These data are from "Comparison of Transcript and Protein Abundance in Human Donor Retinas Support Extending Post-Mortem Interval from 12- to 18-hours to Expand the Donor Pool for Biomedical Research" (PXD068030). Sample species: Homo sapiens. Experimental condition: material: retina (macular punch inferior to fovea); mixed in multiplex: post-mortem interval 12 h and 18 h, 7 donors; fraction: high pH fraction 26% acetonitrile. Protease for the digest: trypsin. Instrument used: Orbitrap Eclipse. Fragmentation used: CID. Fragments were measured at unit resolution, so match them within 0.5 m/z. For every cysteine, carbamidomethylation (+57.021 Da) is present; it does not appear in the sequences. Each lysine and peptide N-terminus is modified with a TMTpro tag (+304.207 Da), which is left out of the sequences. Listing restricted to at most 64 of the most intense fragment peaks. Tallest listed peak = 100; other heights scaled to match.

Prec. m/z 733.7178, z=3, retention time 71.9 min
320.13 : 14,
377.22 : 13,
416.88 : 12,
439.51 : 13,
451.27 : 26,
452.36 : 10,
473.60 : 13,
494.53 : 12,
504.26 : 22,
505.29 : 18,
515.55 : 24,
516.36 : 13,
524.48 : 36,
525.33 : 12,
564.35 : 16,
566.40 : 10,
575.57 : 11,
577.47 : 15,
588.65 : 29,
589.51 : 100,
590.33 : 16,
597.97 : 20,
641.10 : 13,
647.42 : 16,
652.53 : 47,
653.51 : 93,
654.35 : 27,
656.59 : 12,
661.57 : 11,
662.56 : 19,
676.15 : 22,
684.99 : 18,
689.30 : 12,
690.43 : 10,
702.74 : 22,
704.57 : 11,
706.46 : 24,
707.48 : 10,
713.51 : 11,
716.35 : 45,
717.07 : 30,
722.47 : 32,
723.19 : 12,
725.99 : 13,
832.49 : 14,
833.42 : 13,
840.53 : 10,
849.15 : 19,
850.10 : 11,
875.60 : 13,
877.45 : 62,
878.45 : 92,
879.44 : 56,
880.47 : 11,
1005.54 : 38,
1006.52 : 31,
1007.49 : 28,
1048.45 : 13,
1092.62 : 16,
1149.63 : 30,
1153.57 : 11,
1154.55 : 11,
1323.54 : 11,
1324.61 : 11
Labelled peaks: y7(2+) 439.51, b9(2+) 473.60, y4 504.26, b10(2+) 524.48, b11(2+) 597.97, b4 647.42, b5 704.57, b7 832.49, y7 877.45, y8 1005.54, y8 isotope 1006.52
ID: VADGGGAGGTFQPYLDTLR
Est. probability: 90%
Other contenders: none
Mods: only the fixed ones | Theoretical neutral mass: 2198.1292 Da | Precursor error: +1.1 ppm | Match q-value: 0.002 | Organism: Homo sapiens | Measured neutral mass: 2198.132 Da | Order not fixed by the main ion series: V1-G4, G6-A7, P13-L15, D16-R19